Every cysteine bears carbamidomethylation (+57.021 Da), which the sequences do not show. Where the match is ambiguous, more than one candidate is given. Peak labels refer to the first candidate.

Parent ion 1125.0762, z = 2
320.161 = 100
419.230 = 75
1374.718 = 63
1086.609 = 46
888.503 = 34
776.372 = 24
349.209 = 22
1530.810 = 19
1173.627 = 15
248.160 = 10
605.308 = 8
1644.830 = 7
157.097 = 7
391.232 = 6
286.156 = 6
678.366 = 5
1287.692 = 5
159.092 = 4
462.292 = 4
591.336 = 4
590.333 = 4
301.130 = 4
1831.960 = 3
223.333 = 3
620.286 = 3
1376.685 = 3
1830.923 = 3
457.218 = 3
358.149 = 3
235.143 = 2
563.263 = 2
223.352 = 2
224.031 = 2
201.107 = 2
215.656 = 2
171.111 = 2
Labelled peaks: 248.160 [y2 +TK] | 349.209 [y3 +T] | 462.292 [y4 +I] | 591.336 [y5 +E] | 678.366 [y6 +S] | 888.503 [y8 +PL] | 1086.609 [y10 +PT] | 1173.627 [y11 +S] | 1287.692 [y12 +N] | 1374.718 [y13 +S] | 1530.810 [y15 +GV] | 1644.830 [y16 +N] | 1830.923 [y17 +W] | 157.097 [b1 +[+43.0058]-I] | 320.161 [b2 +Y] | 419.230 [b3 +V] | 605.308 [b4 +W] | 776.372 [b6 +NG] | 391.232 [a3] | 286.156 [int. VW] | 301.130 [int. WN] | 358.149 [int. WNG] | 457.218 [int. VWNG] | 563.263 [int. YVWN] | 159.092 [W immonium]
Sequence: [+43.0058]-IYVWNGVSNSPTPLSEITTK 0.90
Mods: carbamylation on the N-terminus; Monoisotopic mass: 2248.1376 Da; Matched intensity: 94%; Bond coverage: 16 of 19; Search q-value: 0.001; Species: Nitrososphaera viennensis; Observed mass: 2248.138 Da

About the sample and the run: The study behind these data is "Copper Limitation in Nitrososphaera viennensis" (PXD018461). The sample was prepared from Nitrososphaera viennensis EN76. The sample: strain: EN76; material: cells; treatment: copper limitation (TETA chelator); time: 13 days; extract: TRIzol protein extract. Proteolysis: trypsin. The mass spectrometer was Q Exactive Plus. The software merged each recognised isotope cluster into one peak at charge 1.